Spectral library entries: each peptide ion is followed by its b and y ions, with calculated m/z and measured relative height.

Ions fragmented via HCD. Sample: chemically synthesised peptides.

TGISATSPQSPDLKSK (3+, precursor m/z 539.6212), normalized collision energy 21
673.352:999 <y13(2+)>
629.836:170 <y12(2+)>
729.894:161 <y14(2+)>
594.317:127 <y11(2+)>
272.160:117 <b3>
758.404:103 <y15(2+)>
159.076:64 <b2>
500.277:63 <y9(2+)>
543.793:47 <y10(2+)>
687.404:35 <y6>
359.193:28 <b4>
774.436:22 <y7>
344.205:19 <y6(2+)>
999.547:19 <y9>
430.230:15 <b5>
387.721:10 <y7(2+)>
531.277:10 <b6>
234.145:8 <y2>
475.324:6 <y4>
618.309:5 <b7>
930.453:3 <b10>
843.421:3 <b9>
902.494:3 <y8>
362.240:2 <y3>
715.362:2 <b8>
147.113:1 <y1>

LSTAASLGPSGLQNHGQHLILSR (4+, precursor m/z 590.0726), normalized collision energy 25
571.976:999 <y16(3+)>
552.969:452 <y15(3+)>
638.682:328 <y18(3+)>
857.461:316 <y16(2+)>
662.361:296 <y19(3+)>
609.671:260 <y17(3+)>
828.950:208 <y15(2+)>
201.123:205 <b2>
686.040:100 <y20(3+)>
719.722:93 <y21(3+)>
531.277:81 <b6>
444.245:63 <b5>
736.908:54 <y13(2+)>
780.424:51 <y14(2+)>
914.003:51 <y17(2+)>
957.519:47 <y18(2+)>
488.319:46 <y4>
748.733:45 <y22(3+)>
373.208:44 <b4>
651.855:41 <y11(2+)>
587.826:34 <y10(2+)>
302.171:27 <b3>
708.397:26 <y12(2+)>
375.235:26 <y3>
993.037:24 <y19(2+)>
491.608:23 <y13(3+)>
462.275:18 <y8(2+)>
530.804:17 <y9(2+)>
601.403:16 <y5>
644.361:14 <b7>
369.735:13 <y6(2+)>
520.618:11 <y14(3+)>
472.600:7 <y12(3+)>
701.383:7 <b8>
262.151:7 <y2>
175.119:6 <y1>
738.462:6 <y6>
1028.556:6 <y20(2+)>
434.906:6 <y11(3+)>
728.390:6 <b22(3+)>
923.542:5 <y8>
354.205:5 <y9(3+)>

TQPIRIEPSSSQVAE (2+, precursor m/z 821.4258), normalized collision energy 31
230.114:999 <b2>
838.478:577 <b7>
1412.738:282 <y13>
219.098:280 <y2>
1324.686:235 <b12>
662.846:210 <b12(2+)>
804.373:174 <y8>
712.381:173 <b13(2+)>
148.060:163 <y1>
1196.627:119 <b11>
318.166:100 <y3>
596.352:86 <b5>
1109.595:79 <b10>
598.817:68 <b11(2+)>
1022.563:66 <b9>
709.436:64 <b6>
1423.754:62 <b13>
555.301:50 <b10(2+)>
747.899:42 <b14(2+)>
1202.601:33 <y11>
706.873:33 <y13(2+)>
446.225:28 <y4>
511.785:20 <b9(2+)>
327.166:19 <b3>
440.250:18 <b4>
533.257:16 <y5>
935.531:15 <b8>
1315.685:9 <y12>
933.416:8 <y9>
468.269:8 <b8(2+)>

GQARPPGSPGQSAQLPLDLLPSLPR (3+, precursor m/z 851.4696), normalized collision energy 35
1120.672:999 <y10>
569.341:636 <y5>
751.385:272 <b8>
795.509:192 <y7>
910.536:190 <y8>
660.326:171 <b14(2+)>
413.226:159 <b4>
682.425:138 <y6>
596.297:128 <b13(2+)>
1432.729:120 <b15>
716.868:116 <b15(2+)>
1033.517:112 <b11>
175.119:111 <y1>
1233.757:109 <y11>
272.172:104 <y2>
1023.620:93 <y9>
517.262:91 <b11(2+)>
1191.587:91 <b13>
1319.645:77 <b14>
905.459:76 <b10>
560.778:63 <b12(2+)>
1361.815:61 <y12>
510.278:57 <b5>
186.087:53 <b2>
664.353:46 <b7>
257.124:37 <b3>
879.450:29 <b18(2+)>
385.256:28 <y3>
472.288:21 <y4>
207.116:16 <b4(2+)>

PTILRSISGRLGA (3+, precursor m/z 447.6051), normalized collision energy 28
622.378:999 <y12(2+)>
571.854:519 <y11(2+)>
515.312:123 <y10(2+)>
199.108:57 <b2>
560.315:56 <y6>
458.770:19 <y9(2+)>
760.431:13 <y8>
473.283:11 <y5>
334.708:11 <b6(2+)>
291.192:10 <b5(2+)>
391.250:8 <b7(2+)>
312.192:6 <b3>
668.409:6 <b6>
147.076:5 <y2>
673.399:4 <y7>
280.661:3 <y6(2+)>
434.766:3 <b8(2+)>
260.160:2 <y3>
425.276:2 <b4>
416.262:2 <y4>
626.380:2 <b12(2+)>
541.327:1 <b10(2+)>

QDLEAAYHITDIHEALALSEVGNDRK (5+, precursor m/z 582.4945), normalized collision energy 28
551.297:999 <y15(3+)>
589.305:881 <y5>
701.370:332 <y13(2+)>
344.690:305 <y6(2+)>
688.374:237 <y6>
636.849:225 <y12(2+)>
706.703:198 <y19(3+)>
661.016:154 <y18(3+)>
513.602:148 <y14(3+)>
295.156:145 <y5(2+)>
452.728:135 <y8(2+)>
532.284:135 <y4>
817.416:120 <y7>
904.448:115 <y8>
303.214:108 <y2>
244.093:100 <b2>
601.330:100 <y11(2+)>
623.322:99 <y17(3+)>
544.788:96 <y10(2+)>
769.900:81 <y14(2+)>
147.113:71 <y1>
851.430:67 <y23(3+)>
509.270:66 <y9(2+)>
631.311:61 <b17(3+)>
808.415:53 <y22(3+)>
409.212:49 <y7(2+)>
761.057:48 <y20(3+)>
629.291:46 <b11(2+)>
152.111:45 <y2(2+)>
357.177:39 <b3>
569.937:34 <b15(3+)>
266.646:27 <y4(2+)>

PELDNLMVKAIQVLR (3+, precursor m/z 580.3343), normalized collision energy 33
756.950:999 <y13(2+)>
699.451:933 <y6>
821.471:708 <y14(2+)>
827.546:630 <y7>
227.103:618 <b2>
926.615:391 <y8>
628.414:355 <y5>
682.341:316 <b6>
515.330:288 <y4>
1057.655:246 <y9>
642.895:213 <y11(2+)>
414.277:205 <y7(2+)>
569.257:183 <b5>
813.381:155 <b7>
175.119:147 <y1>
455.214:143 <b4>
463.811:136 <y8(2+)>
529.331:107 <y9(2+)>
585.873:106 <y10(2+)>
912.450:91 <b8>
387.271:81 <y3>
340.187:80 <b3>
556.294:70 <b10(2+)>
288.203:44 <y2>

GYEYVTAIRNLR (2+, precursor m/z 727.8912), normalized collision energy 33
221.092:999 <b2>
350.135:937 <b3>
553.327:837 <y9(2+)>
175.119:765 <y1>
513.198:221 <b4>
617.849:199 <y10(2+)>
402.246:185 <y3>
843.516:144 <y7>
422.262:119 <y7(2+)>
471.796:118 <y8(2+)>
1280.663:105 <b11>
288.203:97 <y2>
371.738:75 <y6(2+)>
699.380:74 <y11(2+)>
942.584:70 <y8>
742.468:66 <y6>
612.266:65 <b5>
1167.579:56 <b10>
1105.648:49 <y9>
558.347:47 <y4>
671.431:39 <y5>
1053.536:37 <b9>
713.314:24 <b6>
1234.690:20 <y10>
784.351:17 <b7>
640.835:8 <b11(2+)>
897.435:6 <b8>

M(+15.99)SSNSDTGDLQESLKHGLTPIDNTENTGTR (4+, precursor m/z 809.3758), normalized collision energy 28
1007.439:999 <y9>
609.291:811 <y11(2+)>
778.369:680 <y7>
892.412:678 <y8>
677.321:668 <y6>
235.075:622 <b2>
548.279:583 <y5>
1217.576:554 <y11>
175.119:335 <y1>
434.236:295 <y4>
1120.523:272 <y10>
866.432:266 <y24(3+)>
977.503:258 <y18(2+)>
333.188:221 <y3>
911.305:215 <b9>
1009.460:207 <b19(2+)>
1042.024:207 <y19(2+)>
659.815:149 <y12(2+)>
322.107:128 <b3>
1106.054:122 <y20(2+)>
436.150:112 <b4>
1318.623:102 <y12>
638.209:101 <b6>
813.398:97 <y15(2+)>
1248.620:91 <y23(2+)>
743.355:82 <b21(3+)>
716.357:73 <y13(2+)>

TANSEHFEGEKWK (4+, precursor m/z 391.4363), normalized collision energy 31
530.764:999 <y8(2+)>
638.801:988 <y10(2+)>
147.113:788 <y1>
333.192:693 <y2>
647.351:670 <y5>
695.823:584 <y11(2+)>
923.462:499 <y7>
173.092:429 <b2>
776.394:354 <y6>
324.179:335 <y5(2+)>
461.287:305 <y3>
462.235:227 <y7(2+)>
595.285:185 <y9(2+)>
426.203:162 <y10(3+)>
1060.521:108 <y8>
354.179:93 <y8(3+)>
590.330:90 <y4>
394.172:84 <b7(2+)>
231.147:50 <y3(2+)>

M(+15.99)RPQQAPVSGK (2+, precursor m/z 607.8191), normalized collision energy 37
291.166:999 <y3>
728.351:772 <b6>
204.134:707 <y2>
487.287:530 <y5>
147.113:401 <y1>
329.160:250 <b5(2+)>
413.205:206 <b7(2+)>
304.144:196 <b2>
924.472:180 <b8>